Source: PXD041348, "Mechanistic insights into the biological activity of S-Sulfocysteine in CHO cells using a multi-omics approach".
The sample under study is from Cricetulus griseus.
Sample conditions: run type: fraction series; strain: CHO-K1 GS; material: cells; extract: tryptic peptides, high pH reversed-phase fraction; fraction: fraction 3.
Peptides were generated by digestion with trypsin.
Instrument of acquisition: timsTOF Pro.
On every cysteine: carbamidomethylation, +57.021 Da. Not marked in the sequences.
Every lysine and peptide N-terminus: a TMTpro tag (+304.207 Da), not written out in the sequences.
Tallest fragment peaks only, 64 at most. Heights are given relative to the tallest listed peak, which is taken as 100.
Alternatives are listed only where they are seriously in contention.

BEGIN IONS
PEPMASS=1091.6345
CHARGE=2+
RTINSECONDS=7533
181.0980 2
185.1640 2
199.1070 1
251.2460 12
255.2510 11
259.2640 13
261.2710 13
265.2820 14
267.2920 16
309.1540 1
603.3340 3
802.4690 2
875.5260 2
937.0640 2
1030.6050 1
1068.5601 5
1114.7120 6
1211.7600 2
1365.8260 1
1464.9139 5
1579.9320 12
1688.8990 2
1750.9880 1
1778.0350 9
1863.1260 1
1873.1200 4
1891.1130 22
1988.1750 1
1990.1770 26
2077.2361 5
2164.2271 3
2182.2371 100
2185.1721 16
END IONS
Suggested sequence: KYTLPPGVDPTLVSS
Probability: 0.99
PTMs: only the fixed ones
Elemental formula: C88[13C]14H166N18[15N]4O29
Calculated mass: 2181.2542 Da
Mass error: +0.1 ppm
Neutral mass: 2181.254 Da
Specificity: one end was not made by the enzyme
Ions assigned: 603.3340 y6 | 937.0640 b12-H2O++ | 1030.6050 b14-NH3++ | 1068.5601 y11 | 1114.7120 b4 | 1211.7600 b5 | 1365.8260 b7 | 1464.9139 b8 | 1579.9320 b9 | 1778.0350 b11 | 1863.1260 a12 | 1873.1200 b12-H2O | 1891.1130 b12 | 1990.1770 b13 | 2077.2361 b14